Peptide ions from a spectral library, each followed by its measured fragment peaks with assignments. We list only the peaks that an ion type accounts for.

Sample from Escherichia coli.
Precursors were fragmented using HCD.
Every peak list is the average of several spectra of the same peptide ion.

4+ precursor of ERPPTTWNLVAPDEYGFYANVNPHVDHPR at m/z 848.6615
120.081; I=0.18 imm F
136.076; I=0.21 imm Y
159.092; I=0.34 imm W
175.119; I=0.22 y1
213.087; I=0.38 internal PD
269.125; I=0.18 b2-17
272.173; I=0.38 y2
342.130; I=0.46 internal PDE
409.231; I=0.93 y3
491.741; I=0.41 b8^2+
524.259; I=0.27 y4
548.283; I=1.00 b9^2+
597.818; I=0.30 b10^2+
682.353; I=0.17 b6
709.661; I=0.18 y18^3+
811.895; I=0.36 y14^2+
857.438; I=0.95 y7
868.433; I=0.18 b7
971.481; I=0.51 y8
982.476; I=0.71 b8
1063.989; I=0.62 y18^2+
1064.489; I=0.92 y18^2+ isotope
1067.566; I=0.22 a9
1095.559; I=0.56 b9
1099.507; I=0.34 y19^2+
1166.632; I=0.21 a10
1184.589; I=0.24 y10
1194.630; I=0.30 b10
1237.672; I=0.31 a11
1255.631; I=0.29 y11
1265.665; I=0.50 b11
1418.691; I=0.21 y12
Certainty: 99%

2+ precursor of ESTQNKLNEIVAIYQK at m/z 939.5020
129.103; I=0.22 y1-18
136.077; I=0.18 imm Y
147.114; I=0.20 y1
257.163; I=0.20 y2-18
258.147; I=0.31 y2-17
275.173; I=0.32 y2
292.131; I=0.28 internal YQ
438.238; I=1.00 y3
551.323; I=0.29 y4
579.298; I=0.16 b10^2+
622.360; I=0.46 y5
628.832; I=0.17 b11^2+
664.350; I=0.18 b12^2+
721.432; I=0.24 y6
783.404; I=0.14 b7-18
801.415; I=0.18 b7
930.505; I=0.42 parent-18^2+
931.000; I=0.58 parent-17^2+
1016.517; I=0.23 a9
1044.499; I=0.13 b9
1077.601; I=0.31 y9
1190.681; I=0.37 y10
1191.667; I=0.20 y10 isotope
1318.785; I=0.13 y11
1327.697; I=0.19 b12
1432.826; I=0.14 y12
1440.778; I=0.18 b13
Certainty: 99%

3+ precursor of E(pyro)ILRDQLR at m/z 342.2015
84.045; I=0.10 a1
86.096; I=1.00 imm L/I
112.087; I=0.07 imm R-17
158.092; I=0.05 y1-17
175.119; I=0.21 y1
197.128; I=0.19 a2
272.135; I=0.04 internal RD
288.203; I=0.06 y2
335.685; I=0.10 y5-17^2+
344.198; I=0.30 y5^2+
392.227; I=0.04 y6-17^2+
399.236; I=0.05 y3-17
400.740; I=0.20 y6^2+
416.261; I=0.03 y3
531.286; I=0.04 y4
Certainty: 99%